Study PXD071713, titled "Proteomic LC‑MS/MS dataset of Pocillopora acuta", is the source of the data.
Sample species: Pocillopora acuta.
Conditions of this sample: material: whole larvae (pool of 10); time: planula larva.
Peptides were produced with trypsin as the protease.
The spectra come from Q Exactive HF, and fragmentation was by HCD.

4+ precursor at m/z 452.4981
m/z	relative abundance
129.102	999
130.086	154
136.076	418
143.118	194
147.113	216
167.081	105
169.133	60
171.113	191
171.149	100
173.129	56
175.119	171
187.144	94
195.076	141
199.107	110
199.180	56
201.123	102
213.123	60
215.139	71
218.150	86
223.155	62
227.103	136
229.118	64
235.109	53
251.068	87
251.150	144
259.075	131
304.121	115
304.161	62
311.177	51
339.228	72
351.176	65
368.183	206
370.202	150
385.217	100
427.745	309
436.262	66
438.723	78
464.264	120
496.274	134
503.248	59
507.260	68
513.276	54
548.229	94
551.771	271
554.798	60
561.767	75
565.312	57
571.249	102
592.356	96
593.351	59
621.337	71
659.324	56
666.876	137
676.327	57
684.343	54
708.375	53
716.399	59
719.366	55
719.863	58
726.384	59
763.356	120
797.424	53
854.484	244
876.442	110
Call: GGVHLKIPELSKDEER
Probability correct: 99%
Mods: none | Calculated mass: 1805.9636 Da | Precursor mass error: -0.1 ppm | Matched intensity: 20% | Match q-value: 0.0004 | Observed mass: 1805.963 Da | Residues whose order the peaks leave open: G1-V3, D13-E14
Peaks accounted for: 551.771 [y9^2], 368.183 [y9^3], 175.119 [y1], 464.264 [b5], 763.356 [y6], 876.442 [y7], 592.356 [b6], 548.229 [y4], 438.723 [y7^2], 351.176 [b4], 304.161 [y2], 503.248 [y8^2], 676.327 [y5], 797.424 [y13^2]